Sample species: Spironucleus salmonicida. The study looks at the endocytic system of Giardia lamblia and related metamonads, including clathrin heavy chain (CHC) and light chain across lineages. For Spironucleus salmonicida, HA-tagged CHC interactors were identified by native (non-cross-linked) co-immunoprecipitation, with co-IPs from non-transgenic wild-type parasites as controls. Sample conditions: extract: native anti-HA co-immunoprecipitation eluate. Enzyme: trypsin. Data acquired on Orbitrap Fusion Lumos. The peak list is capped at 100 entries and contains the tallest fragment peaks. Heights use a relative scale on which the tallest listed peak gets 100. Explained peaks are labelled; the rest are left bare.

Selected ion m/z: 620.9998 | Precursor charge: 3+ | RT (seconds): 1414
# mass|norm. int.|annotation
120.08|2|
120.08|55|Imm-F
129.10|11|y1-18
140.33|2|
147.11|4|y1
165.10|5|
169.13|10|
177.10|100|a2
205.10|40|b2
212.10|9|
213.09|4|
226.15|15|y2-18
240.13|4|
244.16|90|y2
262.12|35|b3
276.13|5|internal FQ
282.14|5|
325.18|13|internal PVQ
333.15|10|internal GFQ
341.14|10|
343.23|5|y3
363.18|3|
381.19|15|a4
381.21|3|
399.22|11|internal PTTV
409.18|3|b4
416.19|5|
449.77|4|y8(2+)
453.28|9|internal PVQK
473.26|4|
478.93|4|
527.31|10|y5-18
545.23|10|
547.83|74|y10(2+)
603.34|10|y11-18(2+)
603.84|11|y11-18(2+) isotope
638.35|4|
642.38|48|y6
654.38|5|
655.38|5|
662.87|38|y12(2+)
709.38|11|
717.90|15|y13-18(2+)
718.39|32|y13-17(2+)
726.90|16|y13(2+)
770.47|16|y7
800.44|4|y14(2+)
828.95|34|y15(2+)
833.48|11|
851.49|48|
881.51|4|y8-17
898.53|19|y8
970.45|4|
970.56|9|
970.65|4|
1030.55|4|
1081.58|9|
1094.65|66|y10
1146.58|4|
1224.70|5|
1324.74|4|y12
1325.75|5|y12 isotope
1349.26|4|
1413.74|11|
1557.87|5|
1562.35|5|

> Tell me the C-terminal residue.
Lysine, written K.

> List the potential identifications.
  GFGFQTEPVQKPTTVPK (prob. 0.99)

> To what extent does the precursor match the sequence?
That is an error of -0.3 ppm, since the calculated m/z is 621.0000.

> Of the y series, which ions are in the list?
y1, y2, y3, y6, y7, y8, y10, y12, y13, y14 and y15.